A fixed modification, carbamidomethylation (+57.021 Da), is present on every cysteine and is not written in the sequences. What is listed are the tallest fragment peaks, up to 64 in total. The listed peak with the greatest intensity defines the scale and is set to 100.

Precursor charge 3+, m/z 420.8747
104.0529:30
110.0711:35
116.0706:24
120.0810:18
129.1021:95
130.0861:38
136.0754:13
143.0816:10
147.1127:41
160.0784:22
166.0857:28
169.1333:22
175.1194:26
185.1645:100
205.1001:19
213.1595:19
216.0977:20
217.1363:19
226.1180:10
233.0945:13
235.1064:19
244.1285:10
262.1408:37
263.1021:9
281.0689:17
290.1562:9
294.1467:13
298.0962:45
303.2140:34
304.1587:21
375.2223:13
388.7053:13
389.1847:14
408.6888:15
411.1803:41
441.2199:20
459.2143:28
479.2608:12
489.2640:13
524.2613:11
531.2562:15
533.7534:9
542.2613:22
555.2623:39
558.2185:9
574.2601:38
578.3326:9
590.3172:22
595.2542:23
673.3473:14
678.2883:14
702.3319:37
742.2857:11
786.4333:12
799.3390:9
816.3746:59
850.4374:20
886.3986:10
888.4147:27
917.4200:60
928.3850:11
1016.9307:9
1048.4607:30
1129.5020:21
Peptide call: VIMTNFNHER (confidence 0.60); else LCHLM[+15.9949]TNIDK (confidence 0.30)
Neutral mass: 1259.602 Da
Peaks accounted for for the leading candidate:
175.1194 → y1
304.1587 → y2
441.2199 → y3
555.2623 → y4
702.3319 → y5
816.3746 → y6
408.6888 → y6++
917.4200 → y7
459.2143 → y7++
1048.4607 → y8
213.1595 → b2
542.2613 → b5-NH3
185.1645 → a2
104.0529 → immonium M
110.0711 → immonium H
120.0810 → immonium F

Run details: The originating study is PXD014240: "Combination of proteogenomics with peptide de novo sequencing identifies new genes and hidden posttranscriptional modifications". In terms of species, the sample is from Sordaria macrospora. Sample details: strain: R19027 (wild type); genotype: wild type; genome: PRJNA391581; material: mycelium; time: 7 days; medium: BMM liquid medium; method: trypsin digestion, pH 8. The peptides come from proteins digested with trypsin.